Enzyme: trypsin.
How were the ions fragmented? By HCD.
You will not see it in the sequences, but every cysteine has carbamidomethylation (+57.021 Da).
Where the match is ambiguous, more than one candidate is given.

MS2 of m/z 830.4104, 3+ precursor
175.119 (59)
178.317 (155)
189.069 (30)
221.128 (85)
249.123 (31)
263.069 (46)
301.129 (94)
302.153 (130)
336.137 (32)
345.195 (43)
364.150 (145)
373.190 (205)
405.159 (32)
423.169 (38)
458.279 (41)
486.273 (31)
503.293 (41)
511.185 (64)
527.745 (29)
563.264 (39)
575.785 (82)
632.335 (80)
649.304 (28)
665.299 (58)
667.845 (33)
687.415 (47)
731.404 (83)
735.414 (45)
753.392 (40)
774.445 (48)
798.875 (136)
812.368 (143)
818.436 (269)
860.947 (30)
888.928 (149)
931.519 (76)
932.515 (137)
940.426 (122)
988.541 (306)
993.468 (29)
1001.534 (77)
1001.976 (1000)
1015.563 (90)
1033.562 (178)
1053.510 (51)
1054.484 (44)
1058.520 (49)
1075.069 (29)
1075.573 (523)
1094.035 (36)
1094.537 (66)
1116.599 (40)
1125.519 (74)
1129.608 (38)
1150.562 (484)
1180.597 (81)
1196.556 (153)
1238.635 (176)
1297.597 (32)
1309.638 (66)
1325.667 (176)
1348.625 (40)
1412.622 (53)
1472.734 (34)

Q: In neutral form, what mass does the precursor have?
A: In daltons, 2488.209, from (m/z − 1.00728) × 3.

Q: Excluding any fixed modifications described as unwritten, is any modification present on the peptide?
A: Yes. To be listed: oxidation on M13.

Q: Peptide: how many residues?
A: 23 amino acid residues.

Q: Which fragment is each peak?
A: y1 175.119; b2 301.129; b9 2+ 527.745; b10 2+ 563.264; y6 687.415; b6 753.392; y7 774.445; y9 932.515; y10 1033.562; b9 1054.484; y11-CH4SO 1116.599; b10 1125.519; y11 1180.597; b11 1196.556; b12 1309.638

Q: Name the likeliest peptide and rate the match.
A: YHPELLGEDAALM(ox)TTGSSQALLR 90%

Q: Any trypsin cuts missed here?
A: Missed cleavages: none.

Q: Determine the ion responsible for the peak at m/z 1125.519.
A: m/z 1125.519 corresponds to b10, i.e. the first 10 residues (YHPELLGEDA), charge 1+.

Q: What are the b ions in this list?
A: b2, b6, b9, b10, b11 and b12.

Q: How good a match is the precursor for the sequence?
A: m/z (calc) = 830.4162; error = -7.0 ppm.